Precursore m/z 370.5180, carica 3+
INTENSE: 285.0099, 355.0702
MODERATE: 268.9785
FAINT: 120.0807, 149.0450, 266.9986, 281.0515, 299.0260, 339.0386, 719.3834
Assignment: NFESGKHKY
Probability correct: 0.60
Other candidates: none in contention
Measured neutral mass: 1108.532 Da
Peak assignments:
y6: 719.3834
imm(F): 120.0807

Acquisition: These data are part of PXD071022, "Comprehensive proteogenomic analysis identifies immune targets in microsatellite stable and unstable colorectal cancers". The sample was sourced from Homo sapiens. Sample details: material: primary tumor tissue (colon); clinical group: gastrointestinal stromal tumor; extract: HLA class I peptides (W6/32 immunoprecipitation). Peptides analyzed as is, no protease digest. The measurements were made on Orbitrap Ascend.